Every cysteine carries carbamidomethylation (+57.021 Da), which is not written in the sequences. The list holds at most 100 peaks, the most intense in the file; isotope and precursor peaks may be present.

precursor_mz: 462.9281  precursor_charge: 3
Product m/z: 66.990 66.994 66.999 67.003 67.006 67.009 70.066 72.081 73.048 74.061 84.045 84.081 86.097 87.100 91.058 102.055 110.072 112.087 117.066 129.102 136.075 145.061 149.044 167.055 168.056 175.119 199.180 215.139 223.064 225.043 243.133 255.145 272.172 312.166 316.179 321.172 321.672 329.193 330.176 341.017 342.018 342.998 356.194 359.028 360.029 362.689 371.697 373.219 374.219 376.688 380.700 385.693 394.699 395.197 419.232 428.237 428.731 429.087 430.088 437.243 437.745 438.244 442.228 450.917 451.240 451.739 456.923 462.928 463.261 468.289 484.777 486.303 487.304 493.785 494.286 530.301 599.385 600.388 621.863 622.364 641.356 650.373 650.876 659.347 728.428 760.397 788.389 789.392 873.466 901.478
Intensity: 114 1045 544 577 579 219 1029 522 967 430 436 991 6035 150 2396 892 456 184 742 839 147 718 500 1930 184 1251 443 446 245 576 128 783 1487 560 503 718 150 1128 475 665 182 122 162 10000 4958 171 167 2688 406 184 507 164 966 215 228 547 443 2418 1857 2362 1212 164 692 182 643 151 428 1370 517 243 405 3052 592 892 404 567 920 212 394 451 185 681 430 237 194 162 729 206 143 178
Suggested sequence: SGTRKEELITPR - firm, 99%
Mass error: -0.1 ppm
Intensity explained: 44%
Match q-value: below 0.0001
Protein: Transcription termination factor Rho (rho, A0A0H3CG88)
Organism: Caulobacter vibrioides
Measured neutral mass: 1385.762 Da
Peaks accounted for: {"175.119": "y1", "272.172": "y2", "373.219": "y3", "486.303": "y4", "599.385": "y5", "728.428": "y6", "621.863": "y10++", "650.373": "y11++", "145.061": "b2", "530.301": "b5", "659.347": "b6", "330.176": "b6++", "788.389": "b7", "394.699": "b7++", "901.478": "b8", "451.240": "b8++", "255.145": "y2-NH3", "356.194": "y3-NH3", "468.289": "y4-H2O", "484.777": "y8-NH3++", "321.172": "b6-H2O++", "385.693": "b7-H2O++", "117.066": "a2", "760.397": "a7", "456.923": "p-H2O+++", "462.928": "p+++", "215.139": "int IT", "243.133": "int EL", "70.066": "imm. P", "74.061": "imm. T", "84.045": "imm. E-H2O", "84.081": "imm. K-NH3", "86.097": "imm. L/I", "102.055": "imm. E", "112.087": "imm. R-NH3", "87.100": "imm. L/I 13C", "321.672": "b6-H2O++ 13C", "374.219": "y3 13C", "395.197": "b7++ 13C", "451.739": "b8++ 13C", "463.261": "p+++ 13C", "487.304": "y4 13C", "600.388": "y5 13C", "622.364": "y10++ 13C", "650.876": "y11++ 13C", "789.392": "b7 13C"}

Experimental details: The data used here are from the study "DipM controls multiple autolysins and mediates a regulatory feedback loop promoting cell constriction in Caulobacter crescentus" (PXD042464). Sample source (organism): Caulobacter vibrioides. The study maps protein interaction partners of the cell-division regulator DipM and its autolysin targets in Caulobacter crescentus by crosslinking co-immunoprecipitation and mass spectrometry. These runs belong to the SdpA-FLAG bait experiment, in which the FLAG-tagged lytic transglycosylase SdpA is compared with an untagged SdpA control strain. Experimental condition: strain: NA1000 derivative; material: cells; extract: anti-FLAG co-immunoprecipitation after formaldehyde crosslinking. Proteins were digested with trypsin. MS instrument: Q Exactive Plus | fragmentation: HCD.